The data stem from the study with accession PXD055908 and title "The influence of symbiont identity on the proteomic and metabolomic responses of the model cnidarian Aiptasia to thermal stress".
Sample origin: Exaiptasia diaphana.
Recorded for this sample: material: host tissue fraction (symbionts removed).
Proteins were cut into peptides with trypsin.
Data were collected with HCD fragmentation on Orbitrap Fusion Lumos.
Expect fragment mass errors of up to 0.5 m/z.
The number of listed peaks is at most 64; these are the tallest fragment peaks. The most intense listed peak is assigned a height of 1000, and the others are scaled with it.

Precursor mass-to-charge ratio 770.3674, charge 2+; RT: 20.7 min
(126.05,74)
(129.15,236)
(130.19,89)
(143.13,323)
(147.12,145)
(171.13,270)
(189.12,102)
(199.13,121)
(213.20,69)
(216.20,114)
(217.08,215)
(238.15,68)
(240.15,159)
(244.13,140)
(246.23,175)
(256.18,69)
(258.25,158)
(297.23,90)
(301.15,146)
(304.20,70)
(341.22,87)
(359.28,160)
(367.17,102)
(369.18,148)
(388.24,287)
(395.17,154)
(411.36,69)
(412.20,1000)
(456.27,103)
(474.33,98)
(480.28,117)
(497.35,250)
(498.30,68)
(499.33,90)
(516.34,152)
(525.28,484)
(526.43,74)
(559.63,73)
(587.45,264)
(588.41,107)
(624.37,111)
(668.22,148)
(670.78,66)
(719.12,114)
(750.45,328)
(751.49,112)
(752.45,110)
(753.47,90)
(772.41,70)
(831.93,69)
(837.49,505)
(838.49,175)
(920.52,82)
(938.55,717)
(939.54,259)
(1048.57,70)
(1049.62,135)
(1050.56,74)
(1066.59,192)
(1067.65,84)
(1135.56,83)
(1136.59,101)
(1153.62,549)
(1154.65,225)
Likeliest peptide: GLSESQTSYAQSGPK 99%
Calculated mass: 1538.7213 Da
Matched intensity: 58%
Backbone bonds with an ion: 13 of 14
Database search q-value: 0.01
Observed mass: 1538.720 Da
Peptide ends: one end was not made by the enzyme
Residues the ladder does not order: G1-L2
Fragment matches: 938.55 y9; 1153.62 y11; 837.49 y8; 750.45 y7; 143.13 a2; 388.24 y4; 171.13 b2; 587.45 y6; 939.54 y9 iso1; 129.15 y1-H2O; 1154.65 y11 iso1; 1066.59 y10; 838.49 y8 iso1; 359.28 a4; 240.15 b3-H2O; 258.25 b3; 516.34 y5; 369.18 b4-H2O; 301.15 y3; 147.12 y1; 244.13 y2; 751.49 y7 iso1; 588.41 y6 iso1; 456.27 b5-H2O; 1136.59 y11-NH3; 474.33 b5; 499.33 y5-NH3; 1067.65 y10 iso1; 1135.56 b11-NH3 or y11-H2O; 920.52 y9-H2O; 1048.57 y10-H2O; 772.41 b8-H2O